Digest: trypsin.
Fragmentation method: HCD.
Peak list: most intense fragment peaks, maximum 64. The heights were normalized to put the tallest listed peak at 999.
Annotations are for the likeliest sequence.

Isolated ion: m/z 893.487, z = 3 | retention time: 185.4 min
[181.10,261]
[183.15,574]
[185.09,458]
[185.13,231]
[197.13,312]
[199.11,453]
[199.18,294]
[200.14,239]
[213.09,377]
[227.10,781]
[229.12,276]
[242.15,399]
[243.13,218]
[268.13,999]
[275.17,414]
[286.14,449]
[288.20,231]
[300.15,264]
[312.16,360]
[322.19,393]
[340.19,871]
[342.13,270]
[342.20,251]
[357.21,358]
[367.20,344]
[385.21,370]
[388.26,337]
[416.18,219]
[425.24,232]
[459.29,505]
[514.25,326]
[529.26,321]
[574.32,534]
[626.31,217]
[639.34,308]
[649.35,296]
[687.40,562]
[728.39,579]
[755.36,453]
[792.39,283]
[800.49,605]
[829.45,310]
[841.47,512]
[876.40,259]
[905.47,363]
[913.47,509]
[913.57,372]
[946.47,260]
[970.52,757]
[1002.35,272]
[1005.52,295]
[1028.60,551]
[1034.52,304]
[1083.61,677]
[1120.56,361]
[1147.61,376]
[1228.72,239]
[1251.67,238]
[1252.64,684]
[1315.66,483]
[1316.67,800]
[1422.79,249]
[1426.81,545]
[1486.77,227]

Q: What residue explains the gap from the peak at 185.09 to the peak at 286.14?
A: Difference 101.05, in line with threonine (T) (residue mass 101.05).

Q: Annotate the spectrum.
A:
  185.09 b_2
  200.14 y_2-H2O
  242.15 internal ALG
  268.13 b_3-H2O
  275.17 y_3
  286.14 b_3
  300.15 internal LDA
  340.19 internal PLE
  342.20 b_7 2+
  357.21 a_4
  367.20 b_4-H2O
  385.21 b_4
  388.26 y_4
  416.18 internal GKDD
  459.29 y_5
  514.25 internal PTSLD
  574.32 y_6
  687.40 y_7
  800.49 y_8
  913.47 b_9
  913.57 y_9
  1028.60 y_10
  1228.72 y_12
  1252.64 b_12
  1426.81 y_14

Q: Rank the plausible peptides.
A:
- PSTVLGKDDPLEPTSLDLLLDALGAK [0.99]

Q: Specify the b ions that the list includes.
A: b2, b3, b4, b7, b9 and b12.

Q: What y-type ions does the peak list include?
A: y3, y4, y5, y6, y7, y8, y9, y10, y12 and y14.

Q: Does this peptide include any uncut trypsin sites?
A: The missed-cleavage count is 1, with no cut after K7.